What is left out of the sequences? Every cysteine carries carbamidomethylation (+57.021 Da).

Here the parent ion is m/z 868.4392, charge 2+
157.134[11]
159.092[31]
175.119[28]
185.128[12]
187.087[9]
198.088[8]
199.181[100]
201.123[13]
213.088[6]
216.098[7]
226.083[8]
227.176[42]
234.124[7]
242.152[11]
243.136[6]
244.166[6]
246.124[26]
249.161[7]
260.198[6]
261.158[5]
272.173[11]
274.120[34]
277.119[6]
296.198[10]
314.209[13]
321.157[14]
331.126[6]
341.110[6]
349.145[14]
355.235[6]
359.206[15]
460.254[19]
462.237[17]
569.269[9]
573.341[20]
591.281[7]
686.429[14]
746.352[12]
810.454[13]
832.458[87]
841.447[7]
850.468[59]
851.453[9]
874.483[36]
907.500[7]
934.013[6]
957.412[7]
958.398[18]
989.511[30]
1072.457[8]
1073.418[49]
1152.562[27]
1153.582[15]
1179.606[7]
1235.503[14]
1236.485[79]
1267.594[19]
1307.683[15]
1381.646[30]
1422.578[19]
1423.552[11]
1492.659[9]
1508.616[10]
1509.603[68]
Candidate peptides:
  LLQNDYDGMILTSPR - 99%
PTMs: none | Calculated monoisotopic mass: 1734.8611 Da | Error: +1.6 ppm | Intensity explained: 33% | Backbone bonds with an ion: 12 of 14 | Taxon: Bombyx mori | Neutral mass: 1734.864 Da
Fragment annotation:
157.134[11] "unassigned"
159.092[31] "unassigned"
175.119[28] "y1"
185.128[12] "unassigned"
187.087[9] "unassigned"
198.088[8] "unassigned"
199.181[100] "a2"
201.123[13] "unassigned"
213.088[6] "unassigned"
216.098[7] "unassigned"
226.083[8] "unassigned"
227.176[42] "b2"
234.124[7] "unassigned"
242.152[11] "unassigned"
243.136[6] "unassigned"
244.166[6] "unassigned"
246.124[26] "unassigned"
249.161[7] "unassigned"
260.198[6] "unassigned"
261.158[5] "unassigned"
272.173[11] "y2"
274.120[34] "unassigned"
277.119[6] "unassigned"
296.198[10] "unassigned"
314.209[13] "unassigned"
321.157[14] "unassigned"
331.126[6] "unassigned"
341.110[6] "unassigned"
349.145[14] "unassigned"
355.235[6] "b3"
359.206[15] "y3"
460.254[19] "y4"
462.237[17] "unassigned"
569.269[9] "unassigned"
573.341[20] "y5"
591.281[7] "unassigned"
686.429[14] "y6"
746.352[12] "y13-H2O 2+"
810.454[13] "unassigned"
832.458[87] "unassigned"
841.447[7] "unassigned"
850.468[59] "unassigned"
851.453[9] "unassigned"
874.483[36] "y8"
907.500[7] "unassigned"
934.013[6] "unassigned"
957.412[7] "unassigned"
958.398[18] "unassigned"
989.511[30] "y9"
1072.457[8] "unassigned"
1073.418[49] "unassigned"
1152.562[27] "y10"
1153.582[15] "unassigned"
1179.606[7] "unassigned"
1235.503[14] "unassigned"
1236.485[79] "unassigned"
1267.594[19] "y11"
1307.683[15] "unassigned"
1381.646[30] "y12"
1422.578[19] "unassigned"
1423.552[11] "unassigned"
1492.659[9] "unassigned"
1508.616[10] "unassigned"
1509.603[68] "unassigned"

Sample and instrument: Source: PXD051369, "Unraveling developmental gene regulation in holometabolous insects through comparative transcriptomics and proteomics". Organism: Bombyx mori. Recorded for this sample: material: whole animal; time: egg, freshly laid (white); stage: egg. The digest was prepared with trypsin. The mass spectrometer used was Orbitrap Exploris 480, with HCD as the fragmentation method.